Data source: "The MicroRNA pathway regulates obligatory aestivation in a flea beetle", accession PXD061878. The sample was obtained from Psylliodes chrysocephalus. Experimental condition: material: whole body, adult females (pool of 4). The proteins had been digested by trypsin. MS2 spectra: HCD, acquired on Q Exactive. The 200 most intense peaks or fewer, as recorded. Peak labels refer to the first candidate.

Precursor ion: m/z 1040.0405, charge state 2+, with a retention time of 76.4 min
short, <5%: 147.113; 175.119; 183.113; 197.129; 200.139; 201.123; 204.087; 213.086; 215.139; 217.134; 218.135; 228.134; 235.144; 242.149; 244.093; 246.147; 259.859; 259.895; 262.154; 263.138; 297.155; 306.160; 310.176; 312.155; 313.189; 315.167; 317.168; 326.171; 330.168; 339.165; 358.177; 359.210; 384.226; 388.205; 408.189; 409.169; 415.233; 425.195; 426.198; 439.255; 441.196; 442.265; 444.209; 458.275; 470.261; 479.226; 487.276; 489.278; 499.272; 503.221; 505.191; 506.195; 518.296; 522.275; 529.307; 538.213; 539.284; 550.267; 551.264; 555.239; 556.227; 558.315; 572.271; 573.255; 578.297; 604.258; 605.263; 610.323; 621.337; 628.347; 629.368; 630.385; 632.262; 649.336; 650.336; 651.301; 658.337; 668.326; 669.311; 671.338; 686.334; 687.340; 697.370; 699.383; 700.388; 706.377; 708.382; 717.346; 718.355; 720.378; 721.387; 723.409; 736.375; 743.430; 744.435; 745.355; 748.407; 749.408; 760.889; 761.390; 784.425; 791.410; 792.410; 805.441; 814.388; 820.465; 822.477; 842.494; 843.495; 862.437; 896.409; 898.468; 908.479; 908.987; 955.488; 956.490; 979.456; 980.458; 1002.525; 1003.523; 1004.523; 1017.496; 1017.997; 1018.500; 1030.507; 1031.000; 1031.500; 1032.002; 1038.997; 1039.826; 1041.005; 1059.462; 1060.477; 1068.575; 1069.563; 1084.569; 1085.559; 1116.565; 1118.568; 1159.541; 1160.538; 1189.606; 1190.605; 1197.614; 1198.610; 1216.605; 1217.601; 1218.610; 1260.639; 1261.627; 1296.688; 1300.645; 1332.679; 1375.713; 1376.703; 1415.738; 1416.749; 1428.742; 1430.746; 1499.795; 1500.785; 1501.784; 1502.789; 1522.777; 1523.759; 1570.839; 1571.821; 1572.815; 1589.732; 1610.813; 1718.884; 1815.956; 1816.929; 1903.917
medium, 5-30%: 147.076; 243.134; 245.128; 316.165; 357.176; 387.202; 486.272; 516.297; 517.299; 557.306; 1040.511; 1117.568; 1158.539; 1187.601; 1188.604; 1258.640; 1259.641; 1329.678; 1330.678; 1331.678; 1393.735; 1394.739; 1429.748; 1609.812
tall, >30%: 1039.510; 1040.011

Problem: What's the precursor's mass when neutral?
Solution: 2078.066 Da; that is (m/z − 1.00728) times 2.

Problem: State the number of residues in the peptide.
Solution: The peptide is 18 residues long.

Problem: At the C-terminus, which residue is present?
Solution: The residue is lysine (K).

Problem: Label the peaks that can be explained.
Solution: y1+ +K = 147.113; y2+ +Y = 310.176; y4+ +FD = 572.271; y5+ +V = 671.338; y6+ +L = 784.425; y7+ +N = 898.468; y8+ +G = 955.488; y9+ +L = 1068.575; y10+ +E = 1197.614; y11+ +V = 1296.688; y12+ +P = 1393.735; y12++ = 697.370; y13+ +E = 1522.777; y14+ +S = 1609.812; b2+ +IE = 243.134; b3+ +N = 357.176; b4+ +I = 470.261; b6+ +SE = 686.334; y4-NH3+ = 555.239; y12-H2O+ = 1375.713; y12-NH3+ = 1376.703; b3-H2O+ = 339.165; b5-H2O+ = 539.284; b6-H2O+ = 668.326; b6-NH3+ = 669.311; a2+ = 215.139; a4+ = 442.265; a6+ = 658.337; internal NIS-H2O = 297.155; internal ISE-H2O = 312.155; internal NIS = 315.167; internal EPV = 326.171; internal ISE = 330.168; internal GNLV = 384.226; internal PVEL = 439.255; internal ENIS = 444.209; internal PVELGN = 610.323; b3+ isotope = 358.177; b6+ isotope = 687.340; y8+ isotope = 956.490; y10+ isotope = 1198.610; y12+ isotope = 1394.739; y14+ isotope = 1610.813

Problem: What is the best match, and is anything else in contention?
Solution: IENISEPVELGNLVFDYK
Assignment confidence: very strong, 99%